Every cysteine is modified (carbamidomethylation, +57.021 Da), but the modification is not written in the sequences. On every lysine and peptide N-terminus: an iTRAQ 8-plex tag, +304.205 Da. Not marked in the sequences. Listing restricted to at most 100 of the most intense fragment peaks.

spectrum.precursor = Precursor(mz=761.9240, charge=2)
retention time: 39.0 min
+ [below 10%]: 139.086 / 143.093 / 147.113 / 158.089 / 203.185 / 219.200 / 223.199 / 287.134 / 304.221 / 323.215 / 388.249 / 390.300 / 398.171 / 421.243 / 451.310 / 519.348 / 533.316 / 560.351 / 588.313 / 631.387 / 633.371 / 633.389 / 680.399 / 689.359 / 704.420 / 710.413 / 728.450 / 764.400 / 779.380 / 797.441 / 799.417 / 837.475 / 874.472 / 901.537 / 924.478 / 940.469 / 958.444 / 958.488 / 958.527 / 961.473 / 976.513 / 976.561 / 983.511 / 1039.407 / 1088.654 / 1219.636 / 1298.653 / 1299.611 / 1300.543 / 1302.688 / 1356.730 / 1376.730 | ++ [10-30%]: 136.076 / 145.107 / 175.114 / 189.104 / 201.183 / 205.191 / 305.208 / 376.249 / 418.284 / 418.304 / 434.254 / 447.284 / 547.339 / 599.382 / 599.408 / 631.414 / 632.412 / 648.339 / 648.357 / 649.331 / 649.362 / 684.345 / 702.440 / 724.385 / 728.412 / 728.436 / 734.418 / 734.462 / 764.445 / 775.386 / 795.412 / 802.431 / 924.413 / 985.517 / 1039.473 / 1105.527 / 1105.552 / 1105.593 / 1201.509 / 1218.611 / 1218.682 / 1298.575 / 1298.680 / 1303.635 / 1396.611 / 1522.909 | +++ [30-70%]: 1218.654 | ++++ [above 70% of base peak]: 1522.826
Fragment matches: y5 = 599.38, y6 = 728.44, y8 = 958.49, y9 = 1105.55, b1 = 418.30, b3 = 680.40, b4 = 795.41, b5 = 924.48, y6-H2O = 710.41, y8-H2O = 940.47, a1 = 390.30
Proposed sequence: IFDDEPTIIR
Reliability: 0.90
Formula: C62[13C]7H111N16[15N]O21
Calculated monoisotopic mass: 1521.8346 Da
Share of listed intensity explained: 11%
Taxon: Felis catus
Precursor neutral mass: 1521.833 Da
Residues the ladder does not order: P6-R10

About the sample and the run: Taxonomy: Felis catus. Experimental condition: time: 7 days post-infection. The protein sample was treated with trypsin for digestion. Instrument | TripleTOF 5600.